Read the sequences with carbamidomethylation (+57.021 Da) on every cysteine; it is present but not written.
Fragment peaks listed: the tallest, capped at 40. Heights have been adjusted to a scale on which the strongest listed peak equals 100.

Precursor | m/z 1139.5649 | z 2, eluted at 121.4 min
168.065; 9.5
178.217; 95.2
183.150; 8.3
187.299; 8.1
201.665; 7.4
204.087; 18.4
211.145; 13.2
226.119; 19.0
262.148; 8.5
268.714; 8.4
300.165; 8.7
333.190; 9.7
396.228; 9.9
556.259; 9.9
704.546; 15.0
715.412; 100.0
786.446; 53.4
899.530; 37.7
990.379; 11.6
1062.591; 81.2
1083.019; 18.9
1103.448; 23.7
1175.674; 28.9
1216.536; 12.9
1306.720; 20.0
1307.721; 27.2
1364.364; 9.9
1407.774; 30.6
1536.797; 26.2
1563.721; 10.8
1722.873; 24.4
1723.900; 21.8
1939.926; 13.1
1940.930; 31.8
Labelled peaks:
* 262.15 = y2
* 333.19 = y3
* 715.41 = y7
* 786.45 = y8
* 899.53 = y9
* 1062.59 = y10
* 1175.67 = y11
* 1306.72 = y12
* 1407.77 = y13
* 1536.80 = y14
* 1722.87 = y16
* 1939.93 = y18
* 1083.02 = y20++
* 211.15 = b2
* 396.23 = b4
* 556.26 = b5
* 1103.45 = b10
* 1216.54 = b11
* 1563.72 = b14
* 183.15 = a2
* 226.12 = PQ internal
* 1307.72 = y12 13C
Likeliest peptide: LPQGCGEQ[Deamidated]TMIYLAPTLAASR
Reliability: near certain
Modified residues: deamidation on Q8
Monoisotopic mass: 2277.1133 Da
Intensity explained: 71%
Cleavages seen: 15 of 20
Observed mass: 2277.115 Da
Order taken from the database: G6-E7, P15-A18, S20-R21

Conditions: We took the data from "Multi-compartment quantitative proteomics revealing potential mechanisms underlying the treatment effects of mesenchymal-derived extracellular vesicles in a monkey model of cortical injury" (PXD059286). Derived from Macaca mulatta. Recorded for this sample: material: depleted plasma; health: cortical injury of primary motor cortex; time: 14 days after injury (before second infusion). Digest: trypsin. Tandem mass spectra were obtained on Orbitrap Fusion Lumos by means of HCD fragmentation.